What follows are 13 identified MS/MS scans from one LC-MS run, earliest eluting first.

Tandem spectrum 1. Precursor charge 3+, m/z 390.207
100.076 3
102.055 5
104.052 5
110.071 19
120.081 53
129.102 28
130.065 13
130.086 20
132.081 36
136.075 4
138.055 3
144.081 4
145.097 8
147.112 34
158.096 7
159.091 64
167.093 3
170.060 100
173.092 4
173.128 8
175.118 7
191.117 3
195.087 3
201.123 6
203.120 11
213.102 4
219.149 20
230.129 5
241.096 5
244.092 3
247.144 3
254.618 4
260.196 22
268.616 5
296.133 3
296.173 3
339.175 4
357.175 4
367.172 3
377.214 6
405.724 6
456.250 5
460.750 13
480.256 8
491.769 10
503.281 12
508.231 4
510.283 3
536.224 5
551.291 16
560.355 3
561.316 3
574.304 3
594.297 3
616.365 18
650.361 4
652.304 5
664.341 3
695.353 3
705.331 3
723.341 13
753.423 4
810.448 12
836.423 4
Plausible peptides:
* WATGHLNELK (0.99)
Molecular formula: C53H81N15O15
Calculated mass: 1167.6037 Da
Bonds covered: 8 of 9
Measured neutral mass: 1167.599 Da
Annotated peaks: {"immonium E": 102.055, "immonium H": 110.071, "y1-H2O": 129.102, "y1-NH3": 130.086, "y1": 147.112, "immonium W": 159.091, "a2": 230.129, "y2": 260.196, "int(TGH)": 296.133, "int(LNE)": 357.175, "int(ATGH)": 367.172, "y6^2+": 377.214, "y7^2+": 405.724, "y8^2+": 456.250, "y9^2+": 491.769, "y4": 503.281, "y5": 616.365, "y6": 753.423, "y7": 810.448}

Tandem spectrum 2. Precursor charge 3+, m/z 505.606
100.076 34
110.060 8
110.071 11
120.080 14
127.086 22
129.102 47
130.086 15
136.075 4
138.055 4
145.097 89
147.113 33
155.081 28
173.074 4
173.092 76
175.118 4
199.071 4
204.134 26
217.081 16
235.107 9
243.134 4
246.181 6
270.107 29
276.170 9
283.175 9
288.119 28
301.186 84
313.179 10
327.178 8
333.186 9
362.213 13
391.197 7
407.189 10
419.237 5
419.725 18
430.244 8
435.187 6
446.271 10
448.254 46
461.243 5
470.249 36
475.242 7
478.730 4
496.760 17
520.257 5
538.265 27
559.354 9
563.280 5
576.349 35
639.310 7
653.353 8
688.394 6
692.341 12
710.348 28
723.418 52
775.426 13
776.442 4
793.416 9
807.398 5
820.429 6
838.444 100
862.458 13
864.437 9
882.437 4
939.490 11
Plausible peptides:
* YRVPHSSELLASR (0.90)
Molecular formula: C66H107N21O20
Calculated mass: 1513.8001 Da
Bonds covered: 8 of 12
Measured neutral mass: 1513.796 Da
Annotated peaks: {"immonium H": 110.071, "immonium Y": 136.075, "y1": 175.118, "b5^2+": 327.178, "y3": 333.186, "b3": 419.237, "y4": 446.271, "b8^2+": 478.730, "y5": 559.354, "b5": 653.353, "y6": 688.394, "y7": 775.426, "y8": 862.458}
Likely co-fragmented peptide: ATDFKFPGK, charge 2, m/z 505.77; its peaks: y1 147.113, b2 173.092, y2 204.134, b3 288.119, y3 301.186, b4 435.187, y4 448.254, b5 563.280, y5 576.349, b6 710.348, y6 723.418, b7 807.398, y7 838.444, y8 939.490

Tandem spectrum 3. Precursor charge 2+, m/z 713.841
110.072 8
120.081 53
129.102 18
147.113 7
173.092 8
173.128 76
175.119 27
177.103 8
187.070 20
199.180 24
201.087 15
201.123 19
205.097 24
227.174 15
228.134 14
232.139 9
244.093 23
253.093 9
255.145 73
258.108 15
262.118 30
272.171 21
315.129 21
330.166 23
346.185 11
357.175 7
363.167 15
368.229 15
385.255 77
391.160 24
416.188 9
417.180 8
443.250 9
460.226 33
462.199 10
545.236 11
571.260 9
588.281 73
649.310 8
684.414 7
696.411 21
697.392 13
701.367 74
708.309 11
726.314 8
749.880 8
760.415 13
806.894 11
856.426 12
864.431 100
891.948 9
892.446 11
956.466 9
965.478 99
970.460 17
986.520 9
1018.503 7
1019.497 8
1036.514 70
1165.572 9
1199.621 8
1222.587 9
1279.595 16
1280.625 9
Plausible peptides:
* FGGEATYIQNNGR (0.99)
Molecular formula: C61H91N19O21
Calculated mass: 1425.6637 Da
Bonds covered: 12 of 12
Measured neutral mass: 1425.667 Da
Annotated peaks: {"immonium F": 120.081, "int(AT)": 173.092, "y1": 175.119, "a2": 177.103, "int(GE)": 187.070, "int(EA)": 201.087, "b2": 205.097, "y2": 232.139, "int(GGE)": 244.093, "int(GEA)": 258.108, "b3": 262.118, "int(GGEA)": 315.129, "y3": 346.185, "a4": 363.167, "b4": 391.160, "y4": 460.226, "b5": 462.199, "b6-H2O": 545.236, "y5-NH3": 571.260, "y5": 588.281, "y6": 701.367, "b7": 726.314, "y7": 864.431, "y8": 965.478, "y9-H2O": 1018.503, "y9-NH3": 1019.497, "y9": 1036.514, "y10": 1165.572, "y11": 1222.587, "y12": 1279.595}

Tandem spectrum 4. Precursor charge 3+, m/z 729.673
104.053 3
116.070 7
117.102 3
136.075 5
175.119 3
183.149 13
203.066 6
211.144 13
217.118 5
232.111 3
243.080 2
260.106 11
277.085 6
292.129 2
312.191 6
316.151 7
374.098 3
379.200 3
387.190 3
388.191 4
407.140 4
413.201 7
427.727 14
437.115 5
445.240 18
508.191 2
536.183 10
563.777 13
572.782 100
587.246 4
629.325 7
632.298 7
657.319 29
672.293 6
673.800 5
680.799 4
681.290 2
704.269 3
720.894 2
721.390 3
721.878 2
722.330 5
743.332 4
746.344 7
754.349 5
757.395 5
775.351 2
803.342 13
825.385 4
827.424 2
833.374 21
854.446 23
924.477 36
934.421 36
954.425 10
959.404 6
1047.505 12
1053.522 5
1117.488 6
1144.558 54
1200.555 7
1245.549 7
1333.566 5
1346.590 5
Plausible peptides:
* RDDDAVATDMTAAPPAASQQR (0.90)
Molecular formula: C87H143N29O35S
Calculated mass: 2186.0022 Da
Bonds covered: 6 of 20
Measured neutral mass: 2185.997 Da
Annotated peaks: {"immonium M": 104.053, "y1": 175.119, "y7^2+": 379.200, "y8^2+": 427.727, "b11-H2O^2+": 587.246, "b6": 672.293, "b7": 743.332, "y7": 757.395, "y8": 854.446, "b9": 959.404, "b13": 1333.566}
Likely co-fragmented peptide: SDIPLTSNGEEAAR, charge 2, m/z 730.35; its peaks: b2 203.066, b3 316.151, b4 413.201, y6 632.298, y7 746.344, y8 833.374, y9 934.421, y10 1047.505, y11 1144.558

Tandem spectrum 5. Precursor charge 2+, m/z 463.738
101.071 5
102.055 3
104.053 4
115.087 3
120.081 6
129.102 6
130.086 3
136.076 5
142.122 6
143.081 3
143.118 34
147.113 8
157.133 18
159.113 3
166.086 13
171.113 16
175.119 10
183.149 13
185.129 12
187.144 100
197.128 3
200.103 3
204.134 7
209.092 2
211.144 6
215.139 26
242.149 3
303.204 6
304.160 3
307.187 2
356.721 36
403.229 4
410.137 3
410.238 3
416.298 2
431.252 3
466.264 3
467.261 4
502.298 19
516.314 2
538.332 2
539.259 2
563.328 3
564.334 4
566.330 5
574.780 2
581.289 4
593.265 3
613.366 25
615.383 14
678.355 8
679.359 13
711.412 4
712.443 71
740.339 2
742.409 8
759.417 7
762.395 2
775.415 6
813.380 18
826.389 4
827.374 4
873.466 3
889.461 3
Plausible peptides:
* ITMDYVGK (0.99)
Molecular formula: C41H67N9O13S
Calculated mass: 925.4579 Da
Bonds covered: 7 of 7
Measured neutral mass: 925.461 Da
Annotated peaks: {"immonium M": 104.053, "y1-H2O": 129.102, "y1-NH3": 130.086, "immonium Y": 136.076, "y1": 147.113, "a2": 187.144, "b2-H2O": 197.128, "y2": 204.134, "b2": 215.139, "y3": 303.204, "int(MDY)": 410.137, "y4": 466.264, "y5": 581.289, "y7": 813.380}
Likely co-fragmented peptide: ALEPIVER, charge 2, m/z 463.77; its peaks: y1 175.119, b2 185.129, y2 304.160, y3 403.229, y4 516.314, y5 613.366, y6 742.409

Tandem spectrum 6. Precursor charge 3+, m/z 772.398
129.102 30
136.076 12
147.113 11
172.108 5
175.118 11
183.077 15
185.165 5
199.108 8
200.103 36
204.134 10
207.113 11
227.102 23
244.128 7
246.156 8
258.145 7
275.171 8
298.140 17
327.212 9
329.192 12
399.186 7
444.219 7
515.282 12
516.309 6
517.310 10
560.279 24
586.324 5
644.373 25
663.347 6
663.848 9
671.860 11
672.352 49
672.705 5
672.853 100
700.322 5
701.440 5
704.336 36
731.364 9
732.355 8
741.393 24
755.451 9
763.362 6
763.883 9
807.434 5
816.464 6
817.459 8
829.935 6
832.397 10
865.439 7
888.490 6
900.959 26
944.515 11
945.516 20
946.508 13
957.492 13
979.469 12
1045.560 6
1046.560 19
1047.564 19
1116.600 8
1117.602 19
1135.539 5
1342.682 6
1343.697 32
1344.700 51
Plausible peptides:
* ASDKLAADLAERENLSDQIAGK (0.90)
Molecular formula: C96H163N29O37
Calculated mass: 2314.1765 Da
Bonds covered: 7 of 21
Measured neutral mass: 2314.172 Da
Annotated peaks: {"y1-H2O": 129.102, "y1": 147.113, "y2": 204.134, "b5^2+": 258.145, "y3": 275.171, "b5": 515.282, "y5": 516.309, "b6": 586.324, "y16^2+": 865.439, "y17^2+": 900.959, "y18^2+": 957.492}
Likely co-fragmented peptide: AQPEATGADAISLAAR, charge 2, m/z 771.40; its peaks: y1 175.118, b2 200.103, y2 246.156, y5 517.310, y10 944.515, y11 1045.560, y12 1116.600

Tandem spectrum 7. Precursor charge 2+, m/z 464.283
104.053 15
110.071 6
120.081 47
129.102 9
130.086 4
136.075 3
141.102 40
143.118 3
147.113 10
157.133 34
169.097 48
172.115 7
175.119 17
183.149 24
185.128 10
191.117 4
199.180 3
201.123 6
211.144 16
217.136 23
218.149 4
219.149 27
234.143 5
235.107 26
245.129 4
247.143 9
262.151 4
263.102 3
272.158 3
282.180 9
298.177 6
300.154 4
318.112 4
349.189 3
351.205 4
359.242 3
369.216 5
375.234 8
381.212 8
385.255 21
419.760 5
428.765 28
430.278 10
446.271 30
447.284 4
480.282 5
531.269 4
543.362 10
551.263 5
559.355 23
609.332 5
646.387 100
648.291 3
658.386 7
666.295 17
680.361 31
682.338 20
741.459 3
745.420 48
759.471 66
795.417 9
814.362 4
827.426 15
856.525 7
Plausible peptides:
* APLSLAISR (0.99)
Molecular formula: C41H74N12O12
Calculated mass: 926.5549 Da
Bonds covered: 8 of 8
Measured neutral mass: 926.551 Da
Annotated peaks: {"a2": 141.102, "int(LA-CO)": 157.133, "b2": 169.097, "y1": 175.119, "int(PL-CO)": 183.149, "int(LA)": 185.128, "int(LS)": 201.123, "int(PL)": 211.144, "y2": 262.151, "int(SLA)": 272.158, "b3": 282.180, "int(PLS)": 298.177, "b4-H2O": 351.205, "b4": 369.216, "y3": 375.234, "y8-H2O^2+": 419.760, "y8^2+": 428.765, "y4": 446.271, "y5": 559.355, "y6": 646.387, "y7-H2O": 741.459, "y7": 759.471, "y8": 856.525}
Likely co-fragmented peptide: VFAEVFSK, charge 2, m/z 463.75; its peaks: y1 147.113, y2 234.143, b2 247.143, y3 381.212, y4 480.282, y6 680.361, y7 827.426

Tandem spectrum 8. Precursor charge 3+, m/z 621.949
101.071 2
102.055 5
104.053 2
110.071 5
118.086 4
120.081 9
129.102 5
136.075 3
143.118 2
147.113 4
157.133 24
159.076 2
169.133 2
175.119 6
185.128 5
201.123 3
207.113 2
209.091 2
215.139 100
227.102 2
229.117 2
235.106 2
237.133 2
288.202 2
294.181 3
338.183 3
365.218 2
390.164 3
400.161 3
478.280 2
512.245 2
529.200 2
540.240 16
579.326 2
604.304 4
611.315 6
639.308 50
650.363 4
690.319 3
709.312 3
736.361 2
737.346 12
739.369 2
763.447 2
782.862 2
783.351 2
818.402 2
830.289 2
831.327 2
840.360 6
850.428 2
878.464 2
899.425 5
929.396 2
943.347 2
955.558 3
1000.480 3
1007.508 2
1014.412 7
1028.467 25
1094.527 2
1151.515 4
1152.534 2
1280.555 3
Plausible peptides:
* AIDFHEGDEIDEQAFK (0.99)
Molecular formula: C82H118N20O30
Calculated mass: 1862.8323 Da
Bonds covered: 9 of 15
Protein match: YdhG-like domain-containing protein (RL2762, Q1MFM3)
Measured neutral mass: 1862.825 Da
Annotated peaks: {"immonium Q": 101.071, "immonium E": 102.055, "immonium H": 110.071, "immonium F": 120.081, "y1-H2O": 129.102, "y1": 147.113, "a2": 157.133, "b2": 185.128, "y2": 294.181, "y3": 365.218, "int(DFH)": 400.161, "int(DFHE)": 529.200, "y5-H2O": 604.304, "y12^2+": 709.312, "y6": 737.346, "y14^2+": 840.360, "y7": 850.428, "b9": 1014.412, "y10": 1151.515, "y11": 1280.555}
Likely co-fragmented peptide: SSDIHVPYEPV, charge 2, m/z 621.80; its peaks: y1 118.086, y2 215.139, b5 540.240, b6 639.308, b7 736.361, b8 899.425, b9 1028.467

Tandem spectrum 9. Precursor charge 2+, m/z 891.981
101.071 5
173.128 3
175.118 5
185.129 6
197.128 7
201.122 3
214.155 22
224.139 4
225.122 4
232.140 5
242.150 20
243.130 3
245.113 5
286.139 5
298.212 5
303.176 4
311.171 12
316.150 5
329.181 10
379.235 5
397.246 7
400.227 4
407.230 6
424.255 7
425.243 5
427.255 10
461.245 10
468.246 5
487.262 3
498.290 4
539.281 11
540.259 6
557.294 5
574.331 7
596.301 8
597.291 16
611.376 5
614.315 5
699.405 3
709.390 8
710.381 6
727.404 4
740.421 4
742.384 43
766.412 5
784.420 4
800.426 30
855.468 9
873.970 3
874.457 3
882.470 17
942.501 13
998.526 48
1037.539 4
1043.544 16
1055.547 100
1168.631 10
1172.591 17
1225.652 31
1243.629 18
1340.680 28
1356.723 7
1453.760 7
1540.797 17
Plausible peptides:
* ALLELAETSLPASSPQR (0.99)
Molecular formula: C77H131N21O27
Calculated mass: 1781.9523 Da
Bonds covered: 13 of 16
Protein match: Transcriptional regulator (RL4204, Q1MBJ0)
Measured neutral mass: 1781.947 Da
Annotated peaks: {"immonium Q": 101.071, "y1": 175.118, "b2": 185.129, "b3": 298.212, "y2": 303.176, "y3": 400.227, "b4": 427.255, "y4": 487.262, "b6": 611.376, "b7": 740.421, "y7": 742.384, "y8": 855.468, "y9": 942.501, "y10": 1043.544, "y11": 1172.591, "y12": 1243.629, "y13": 1356.723}
Likely co-fragmented peptide: QLSIDGLGPTPELGTAGR, charge 2, m/z 891.47; its peaks: y2 232.140, b2 242.150, b3 329.181, y5 461.245, b5 557.294, y6 574.331, b6 614.315, b8 784.420, y8 800.426, y10 998.526, y11 1055.547, y12 1168.631, y13 1225.652, y14 1340.680, y15 1453.760, y16 1540.797

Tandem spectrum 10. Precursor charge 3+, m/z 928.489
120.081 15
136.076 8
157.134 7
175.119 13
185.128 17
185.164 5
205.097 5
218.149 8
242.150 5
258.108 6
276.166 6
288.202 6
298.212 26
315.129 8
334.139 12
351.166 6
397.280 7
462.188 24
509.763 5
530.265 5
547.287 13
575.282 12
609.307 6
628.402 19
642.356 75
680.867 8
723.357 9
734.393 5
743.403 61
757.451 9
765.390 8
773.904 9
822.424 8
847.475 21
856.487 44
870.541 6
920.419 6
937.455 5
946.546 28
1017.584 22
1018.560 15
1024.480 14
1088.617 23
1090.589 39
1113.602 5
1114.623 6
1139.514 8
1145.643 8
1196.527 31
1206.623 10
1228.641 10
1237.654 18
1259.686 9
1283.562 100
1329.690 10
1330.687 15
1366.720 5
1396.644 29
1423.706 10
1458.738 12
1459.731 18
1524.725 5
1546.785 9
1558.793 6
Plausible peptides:
* VAAAGIHNIVAAGNTGEFYALTPQEIR (0.99)
Molecular formula: C124H195N35O38
Calculated mass: 2782.4402 Da
Bonds covered: 16 of 26
Measured neutral mass: 2782.445 Da
Annotated peaks: {"immonium F": 120.081, "immonium Y": 136.076, "int(AL-CO)": 157.134, "y1": 175.119, "int(AL)": 185.128, "b3": 242.150, "int(QE)": 258.108, "y2": 288.202, "y5": 642.356, "b15^2+": 680.867, "b8": 734.393, "y6": 743.403, "b17-NH3^2+": 765.390, "b17^2+": 773.904, "b9": 847.475, "y7": 856.487, "b10": 946.546, "b11": 1017.584, "b12": 1088.617, "y9": 1090.589, "b13": 1145.643, "y10": 1237.654, "b14": 1259.686, "y12": 1423.706, "b17": 1546.785}
Likely co-fragmented peptide: FGEQISGDSDVNFWTR, charge 2, m/z 929.42; its peaks: b2 205.097, y2 276.166, b3 334.139, b5 575.282, y5 723.357, y6 822.424, y7 937.455, y8 1024.480, y9 1139.514, y10 1196.527, y11 1283.562, y12 1396.644

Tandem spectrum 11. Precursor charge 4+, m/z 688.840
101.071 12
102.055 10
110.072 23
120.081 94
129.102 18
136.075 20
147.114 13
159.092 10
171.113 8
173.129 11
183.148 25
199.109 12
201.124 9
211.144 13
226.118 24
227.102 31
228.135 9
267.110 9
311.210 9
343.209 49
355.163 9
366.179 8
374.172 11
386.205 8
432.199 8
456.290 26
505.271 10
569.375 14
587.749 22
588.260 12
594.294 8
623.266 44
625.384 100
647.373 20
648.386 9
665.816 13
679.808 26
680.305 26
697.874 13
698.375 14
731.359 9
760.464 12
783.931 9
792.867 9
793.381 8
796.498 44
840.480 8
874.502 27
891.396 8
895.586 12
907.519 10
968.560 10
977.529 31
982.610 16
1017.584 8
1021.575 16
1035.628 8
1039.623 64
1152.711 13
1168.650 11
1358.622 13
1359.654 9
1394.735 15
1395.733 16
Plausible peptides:
* HEVEVHC[+57.0215]PADAIPEFFNIDLSGKK (0.99)
Molecular formula: C123H186N32O38S
Calculated mass: 2751.3327 Da
Bonds covered: 13 of 23
Measured neutral mass: 2751.331 Da
Annotated peaks: {"immonium E": 102.055, "immonium H": 110.072, "immonium F": 120.081, "y1-H2O": 129.102, "y1": 147.114, "b2": 267.110, "int(PADA)": 355.163, "b3": 366.179, "int(PEF)": 374.172, "b10^2+": 587.749, "b5": 594.294, "b11^2+": 623.266, "y6": 647.373, "b12^2+": 679.808, "b12^2+ M+1": 680.305, "y12^2+": 697.874, "y12^2+ M+1": 698.375, "b6": 731.359, "y7": 760.464, "b14^2+": 792.867, "y8": 874.502, "y9": 1021.575, "y10": 1168.650, "b12": 1358.622, "y12": 1394.735, "y12 M+1": 1395.733}
Likely co-fragmented peptide: GAPIGSVNLLLPAR, charge 2, m/z 689.41; its peaks: b3 226.118, y3 343.209, y5 569.375, y9 982.610, b11 1035.628, y11 1152.711

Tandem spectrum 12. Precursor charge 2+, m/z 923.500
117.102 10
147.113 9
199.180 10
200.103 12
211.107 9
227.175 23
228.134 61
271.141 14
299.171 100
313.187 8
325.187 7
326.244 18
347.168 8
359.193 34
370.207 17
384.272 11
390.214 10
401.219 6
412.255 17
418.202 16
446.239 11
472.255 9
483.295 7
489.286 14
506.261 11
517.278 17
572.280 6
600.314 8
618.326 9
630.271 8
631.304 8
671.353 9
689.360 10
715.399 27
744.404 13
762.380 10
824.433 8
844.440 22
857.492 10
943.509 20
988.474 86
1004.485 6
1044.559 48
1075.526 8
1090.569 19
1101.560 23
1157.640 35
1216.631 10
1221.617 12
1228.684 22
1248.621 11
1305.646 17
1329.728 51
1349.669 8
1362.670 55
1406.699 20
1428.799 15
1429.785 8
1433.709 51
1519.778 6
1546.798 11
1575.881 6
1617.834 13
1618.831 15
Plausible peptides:
* AAGAFVTAITVEPESALAK (0.99)
Molecular formula: C83H136N20O27
Calculated mass: 1844.9884 Da
Bonds covered: 11 of 18
Protein match: Glucosamine--fructose-6-phosphate aminotransferase [isomerizing] (pRL120250, Q1M4K9)
Measured neutral mass: 1844.985 Da
Annotated peaks: {"y1": 147.113, "b3": 200.103, "b4": 271.141, "y9^2+": 472.255, "a6": 489.286, "b6": 517.278, "b7-H2O": 600.314, "b7": 618.326, "b8-H2O": 671.353, "b8": 689.360, "y7": 715.399, "y8": 844.440, "y9": 943.509, "y10": 1044.559, "y11": 1157.640, "y12": 1228.684, "y13": 1329.728, "y14": 1428.799, "y15": 1575.881}
Likely co-fragmented peptide: VQAIAGGFLPEGGAAFPDK, charge 2, m/z 922.97; its peaks: b2 228.134, b3 299.171, y3 359.193, b4 412.255, b5 483.295, y4 506.261, b8 744.404, y8 762.380, b9 857.492, y10 988.474, y11 1101.560, y12 1248.621, y13 1305.646, y14 1362.670, y15 1433.709, y16 1546.798, y17 1617.834

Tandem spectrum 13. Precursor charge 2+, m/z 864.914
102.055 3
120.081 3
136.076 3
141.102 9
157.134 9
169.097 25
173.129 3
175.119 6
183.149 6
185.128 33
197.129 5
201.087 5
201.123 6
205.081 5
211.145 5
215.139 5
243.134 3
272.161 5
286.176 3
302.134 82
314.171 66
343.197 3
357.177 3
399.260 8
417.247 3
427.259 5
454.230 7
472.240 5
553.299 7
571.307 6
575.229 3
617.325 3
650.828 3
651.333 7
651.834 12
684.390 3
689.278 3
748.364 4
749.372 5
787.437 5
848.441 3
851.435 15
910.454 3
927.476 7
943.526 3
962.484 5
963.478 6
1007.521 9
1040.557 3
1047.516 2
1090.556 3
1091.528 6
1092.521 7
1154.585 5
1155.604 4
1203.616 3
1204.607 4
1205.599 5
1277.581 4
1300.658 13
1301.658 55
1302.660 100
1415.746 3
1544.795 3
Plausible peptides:
* SLAAEVLNELGNSEPAD (0.98)
Molecular formula: C72H117N19O30
Calculated mass: 1727.8214 Da
Bonds covered: 10 of 16
Measured neutral mass: 1727.813 Da
Annotated peaks: {"immonium E": 102.055, "a2": 173.129, "b2": 201.123, "y2": 205.081, "b3": 272.161, "y3": 302.134, "b4": 343.197, "int(LNE)": 357.177, "b5-H2O": 454.230, "b5": 472.240, "b6-H2O": 553.299, "b6": 571.307, "b7": 684.390, "y7": 689.278, "b9-NH3": 910.454, "b9": 927.476, "b10": 1040.557}
Likely co-fragmented peptide: IAEIPLENVMAELER, charge 2, m/z 863.96; its peaks: y1 175.119, b2 185.128, b3 314.171, y3 417.247, y5 617.325, y6 748.364, y11 1300.658

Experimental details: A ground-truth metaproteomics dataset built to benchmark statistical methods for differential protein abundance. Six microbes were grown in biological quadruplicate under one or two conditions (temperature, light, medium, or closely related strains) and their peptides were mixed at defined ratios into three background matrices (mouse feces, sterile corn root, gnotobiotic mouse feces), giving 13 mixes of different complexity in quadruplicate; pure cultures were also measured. The protein sample was treated with trypsin for digestion. Instrument: Orbitrap Exploris 480; fragmentation: HCD.